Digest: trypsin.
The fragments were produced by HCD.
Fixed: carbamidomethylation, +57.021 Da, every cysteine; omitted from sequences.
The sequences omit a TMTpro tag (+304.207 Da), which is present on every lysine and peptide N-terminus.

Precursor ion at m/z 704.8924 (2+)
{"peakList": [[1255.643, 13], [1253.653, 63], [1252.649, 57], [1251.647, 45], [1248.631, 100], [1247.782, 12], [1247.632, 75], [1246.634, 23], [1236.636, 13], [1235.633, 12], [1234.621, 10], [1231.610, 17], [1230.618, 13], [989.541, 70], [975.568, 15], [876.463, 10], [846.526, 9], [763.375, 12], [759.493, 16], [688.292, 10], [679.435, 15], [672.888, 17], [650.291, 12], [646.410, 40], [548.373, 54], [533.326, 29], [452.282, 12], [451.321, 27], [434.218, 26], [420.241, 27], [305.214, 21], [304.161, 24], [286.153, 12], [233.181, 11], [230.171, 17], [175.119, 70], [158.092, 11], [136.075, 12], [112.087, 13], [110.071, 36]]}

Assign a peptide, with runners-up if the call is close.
{"DLIISEMQR": "99%"}

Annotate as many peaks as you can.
[(112.087, "immonium R-NH3"), (158.092, "y1-NH3"), (175.119, "y1"), (286.153, "y2-NH3"), (305.214, "whole tag"), (420.241, "b1"), (434.218, "y3"), (533.326, "b2"), (646.410, "b3"), (650.291, "y5"), (759.493, "b4"), (763.375, "y6"), (846.526, "b5"), (876.463, "y7"), (975.568, "b6"), (989.541, "y8")]